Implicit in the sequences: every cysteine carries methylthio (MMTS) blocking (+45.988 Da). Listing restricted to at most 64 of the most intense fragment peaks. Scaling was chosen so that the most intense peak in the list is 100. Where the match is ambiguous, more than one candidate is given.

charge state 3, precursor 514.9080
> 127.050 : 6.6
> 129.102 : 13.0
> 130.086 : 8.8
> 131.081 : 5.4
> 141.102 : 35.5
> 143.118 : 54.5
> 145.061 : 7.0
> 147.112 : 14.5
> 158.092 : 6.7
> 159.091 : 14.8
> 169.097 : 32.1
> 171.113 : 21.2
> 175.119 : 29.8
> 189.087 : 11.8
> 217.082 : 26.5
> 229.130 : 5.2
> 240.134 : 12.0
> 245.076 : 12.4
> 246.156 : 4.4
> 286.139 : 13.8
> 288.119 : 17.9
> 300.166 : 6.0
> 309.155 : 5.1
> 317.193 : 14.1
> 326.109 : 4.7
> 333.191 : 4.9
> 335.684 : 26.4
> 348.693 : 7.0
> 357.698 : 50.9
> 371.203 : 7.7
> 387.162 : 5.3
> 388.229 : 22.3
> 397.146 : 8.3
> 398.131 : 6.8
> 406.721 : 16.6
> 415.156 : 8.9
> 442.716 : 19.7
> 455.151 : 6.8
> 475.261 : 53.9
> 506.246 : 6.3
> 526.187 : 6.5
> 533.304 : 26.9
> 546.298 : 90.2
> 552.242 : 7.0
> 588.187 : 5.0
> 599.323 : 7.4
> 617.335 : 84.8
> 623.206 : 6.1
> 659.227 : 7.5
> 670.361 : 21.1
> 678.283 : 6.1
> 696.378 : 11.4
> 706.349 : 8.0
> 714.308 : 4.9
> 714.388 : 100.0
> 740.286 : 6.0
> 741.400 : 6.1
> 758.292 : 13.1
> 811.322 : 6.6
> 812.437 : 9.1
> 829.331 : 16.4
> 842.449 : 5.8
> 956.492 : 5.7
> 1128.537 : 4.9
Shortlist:
1) AVDEN[Deamidated]GGGGAPAASAAAR: highly likely
Elemental formula: C61H99N21O26
Calculated monoisotopic mass: 1541.7070 Da
Mass error: -3.1 ppm
Intensity explained: 70%
Bond coverage: 14 of 17
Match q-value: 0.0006
Protein: non-specific serine/threonine protein kinase (AXG93_3444s1000, A0A176VZE2)
Species: Marchantia polymorpha
Neutral mass: 1541.702 Da
Residues the ladder does not order: A1-V2, N5-G6
Assignments: 714.388 [y8], 546.298 [y6], 617.335 [y7], 143.118 [a2], 475.261 [y5], 357.698 [y8(2+)], 141.102 [internal AP-CO], 169.097 [internal AP], 175.119 [y1], 217.082 [internal DE-CO], 388.229 [y4], 171.113 [b2], 829.331 [b10], 317.193 [y3], 286.139 [b3], 758.292 [b9], 245.076 [internal DE], 240.134 [internal APA], 696.378 [y8-H2O], 371.203 [y4-NH3], 599.323 [y7-H2O], 348.693 [y8-H2O(2+)], 158.092 [y1-NH3], 811.322 [b10-H2O], 300.166 [y3-NH3], 740.286 [b9-H2O], 842.449 [y10], 956.492 [y12], 229.130 [y2-NH3], 1128.537 [y14], 246.156 [y2]

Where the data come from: The sample under study is from Marchantia polymorpha. Proteins were cut into peptides with trypsin. Spectra were recorded on Orbitrap Exploris 480 using HCD fragmentation.